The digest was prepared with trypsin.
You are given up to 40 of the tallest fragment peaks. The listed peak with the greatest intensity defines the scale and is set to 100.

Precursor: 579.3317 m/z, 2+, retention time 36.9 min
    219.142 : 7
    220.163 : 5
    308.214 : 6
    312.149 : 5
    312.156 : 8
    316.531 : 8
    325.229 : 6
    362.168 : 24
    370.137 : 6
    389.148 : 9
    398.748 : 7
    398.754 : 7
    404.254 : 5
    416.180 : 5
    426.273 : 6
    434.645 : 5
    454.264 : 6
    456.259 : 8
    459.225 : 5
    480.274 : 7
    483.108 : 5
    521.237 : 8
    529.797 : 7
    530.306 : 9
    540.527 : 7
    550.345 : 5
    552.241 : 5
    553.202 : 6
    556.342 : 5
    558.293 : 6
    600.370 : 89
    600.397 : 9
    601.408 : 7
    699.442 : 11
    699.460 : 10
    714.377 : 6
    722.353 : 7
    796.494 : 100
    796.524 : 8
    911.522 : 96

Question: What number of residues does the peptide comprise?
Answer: 11 residues long.

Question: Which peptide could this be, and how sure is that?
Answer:
- VFDPVPVGVTK: 0.99

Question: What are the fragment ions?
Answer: 312.16 = internal-DPV | 362.17 = b3 | 398.75 = y8++ | 404.25 = y4 | 454.26 = internal-PVGVT | 456.26 = y9++ | 459.23 = b4 | 529.80 = y10++ | 558.29 = b5 | 600.37 = y6 | 699.44 = y7 | 796.49 = y8 | 911.52 = y9

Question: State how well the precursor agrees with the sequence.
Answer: The theoretical m/z is 579.3319, which gives an error of -0.3 ppm.